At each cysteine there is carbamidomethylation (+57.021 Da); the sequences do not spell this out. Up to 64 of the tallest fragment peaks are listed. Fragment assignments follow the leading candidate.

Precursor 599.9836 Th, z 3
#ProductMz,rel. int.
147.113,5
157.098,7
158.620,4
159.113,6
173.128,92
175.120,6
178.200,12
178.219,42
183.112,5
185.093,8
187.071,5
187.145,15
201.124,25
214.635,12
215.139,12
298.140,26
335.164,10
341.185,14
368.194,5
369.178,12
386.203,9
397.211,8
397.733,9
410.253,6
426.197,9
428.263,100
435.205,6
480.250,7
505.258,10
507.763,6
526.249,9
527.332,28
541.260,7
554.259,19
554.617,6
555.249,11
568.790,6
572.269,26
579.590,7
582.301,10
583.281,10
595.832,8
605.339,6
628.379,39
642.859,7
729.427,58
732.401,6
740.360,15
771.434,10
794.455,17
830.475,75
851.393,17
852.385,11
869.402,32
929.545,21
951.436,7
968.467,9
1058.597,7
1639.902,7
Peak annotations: 175.120 (y(1) +R); 428.263 (y(4) +PVG); 214.635 (y(4)^2); 527.332 (y(5) +V); 628.379 (y(6) +T); 729.427 (y(7) +T); 830.475 (y(8) +T); 929.545 (y(9) +V); 386.203 (b(4)); 572.269 (b(6) +GE); 740.360 (b(8) +PA); 869.402 (b(9) +E); 968.467 (b(10) +V); 410.253 (y(4)-H2O); 368.194 (b(4)-H2O); 369.178 (b(4)-NH3); 426.197 (b(5)-NH3); 554.259 (b(6)-H2O); 851.393 (b(9)-H2O); 951.436 (b(10)-NH3); 157.098 (int VG); 173.128 (int VT-CO); 183.112 (int VT-H2O); 187.071 (int GE); 201.124 (int VT); 298.140 (int EPA); 397.211 (int PAEV)
Match: QSAVGEPAEVTTTVPVGR, 0.99

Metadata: This sample is of Macaca mulatta origin. Digestion enzyme: trypsin. Precursors were fragmented using HCD; instrument: Orbitrap Fusion Lumos.